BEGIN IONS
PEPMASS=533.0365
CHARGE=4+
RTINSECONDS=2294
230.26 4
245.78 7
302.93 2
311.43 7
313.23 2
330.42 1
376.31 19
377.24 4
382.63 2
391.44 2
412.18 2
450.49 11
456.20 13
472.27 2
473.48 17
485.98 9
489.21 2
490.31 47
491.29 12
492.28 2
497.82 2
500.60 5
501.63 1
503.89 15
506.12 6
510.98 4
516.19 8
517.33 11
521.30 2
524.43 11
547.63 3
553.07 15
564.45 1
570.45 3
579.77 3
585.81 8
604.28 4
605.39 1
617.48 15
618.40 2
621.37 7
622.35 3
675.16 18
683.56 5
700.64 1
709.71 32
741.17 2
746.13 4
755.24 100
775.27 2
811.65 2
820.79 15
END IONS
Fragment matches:
245.78	y2 2+
376.31	y1
377.24	y1 isotope
490.31	y2
491.29	y2 isotope
517.33	b7 2+
553.07	b8 2+
617.48	b9 2+
621.37	y3
622.35	y3 isotope
675.16	b10 2+
755.24	b11 2+
820.79	b12 2+
Assignment: (tmt)-QVVHLNLAEDC(cam)MNK(tmt)
Est. probability: 0.99
Modifications: a TMT 6/10/11-plex tag on the N-terminus, carbamidomethylation on C11 and a TMT 6/10/11-plex tag on K14 | Monoisotopic mass: 2128.1175 Da | Precursor mass error: -0.3 ppm | Precursor neutral mass: 2128.117 Da | Order taken from the database: Q1-L7

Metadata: Biological source: Homo sapiens. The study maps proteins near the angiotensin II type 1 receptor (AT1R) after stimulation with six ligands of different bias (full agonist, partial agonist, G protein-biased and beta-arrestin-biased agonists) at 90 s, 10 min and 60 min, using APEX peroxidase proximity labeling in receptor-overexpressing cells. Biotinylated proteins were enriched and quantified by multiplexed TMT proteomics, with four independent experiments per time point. Sample details: material: cells (streptavidin-enriched proximity-labeled proteins); genotype: doxycycline-inducible AT1R-APEX overexpression; extract: biotin-streptavidin enrichment; method: TMT multiplexed labeling, Orbitrap. Digestion: trypsin. Fragmentation | CID. The fragment scans are low resolution (about ±0.5 m/z).